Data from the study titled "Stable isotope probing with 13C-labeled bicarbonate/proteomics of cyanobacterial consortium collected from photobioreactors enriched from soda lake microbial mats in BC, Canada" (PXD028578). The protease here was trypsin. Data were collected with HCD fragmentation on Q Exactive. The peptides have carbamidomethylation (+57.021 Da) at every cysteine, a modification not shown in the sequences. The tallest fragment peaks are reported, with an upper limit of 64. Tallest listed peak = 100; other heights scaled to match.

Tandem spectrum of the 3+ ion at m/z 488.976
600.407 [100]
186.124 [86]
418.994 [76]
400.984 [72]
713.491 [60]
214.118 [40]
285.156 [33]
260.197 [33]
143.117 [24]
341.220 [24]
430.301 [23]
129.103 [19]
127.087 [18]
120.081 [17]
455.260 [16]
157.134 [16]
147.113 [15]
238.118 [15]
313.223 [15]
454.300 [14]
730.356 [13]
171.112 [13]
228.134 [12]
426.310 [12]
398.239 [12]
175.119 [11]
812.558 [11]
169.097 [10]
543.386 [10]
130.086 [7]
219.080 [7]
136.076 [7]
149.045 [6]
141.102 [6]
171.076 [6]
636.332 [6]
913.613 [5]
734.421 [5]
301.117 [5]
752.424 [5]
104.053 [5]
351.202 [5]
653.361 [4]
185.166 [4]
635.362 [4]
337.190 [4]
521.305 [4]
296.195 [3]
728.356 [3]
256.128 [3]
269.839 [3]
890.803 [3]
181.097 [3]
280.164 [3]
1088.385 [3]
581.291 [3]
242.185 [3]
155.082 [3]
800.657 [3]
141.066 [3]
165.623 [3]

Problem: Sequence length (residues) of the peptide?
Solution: Its length is 15 residues.

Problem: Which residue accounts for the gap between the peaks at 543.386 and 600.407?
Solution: The spacing of 57.021 matches glycine (G), whose residue mass is 57.021.

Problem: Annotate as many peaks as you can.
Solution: 147.113 y(1) | 260.197 y(2) | 430.301 y(4) | 543.386 y(5) | 600.407 y(6) | 713.491 y(7) | 812.558 y(8) | 913.613 y(9) | 214.118 b(2) | 285.156 b(3) | 398.239 b(4) | 455.260 b(5) | 653.361 b(7) | 752.424 b(8) | 129.103 y(1)-H2O | 130.086 y(1)-NH3 | 242.185 y(2)-H2O | 636.332 b(7)-NH3 | 734.421 b(8)-H2O | 186.124 a(2) | 127.087 GP-CO internal | 143.117 VA-CO internal | 155.082 GP internal | 171.112 VA internal | 228.134 GIG internal | 238.118 GPT-H2O internal | 256.128 GPT internal | 341.220 VAIG internal

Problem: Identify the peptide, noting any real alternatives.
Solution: {"NVAIGPTVIGIGILK": "99%"}

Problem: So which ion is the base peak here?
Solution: m/z: 600.407 | Ion: y(6) | Description: the last 6 residues (GIGILK), charge 1+

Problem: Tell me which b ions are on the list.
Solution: b2, b3, b4, b5, b7 and b8.

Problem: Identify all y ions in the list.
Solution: y1, y2, y4, y5, y6, y7, y8 and y9.

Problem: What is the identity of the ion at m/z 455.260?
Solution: You are looking at b(5) at m/z 455.260, which corresponds to the first 5 residues (NVAIG), charge 1+.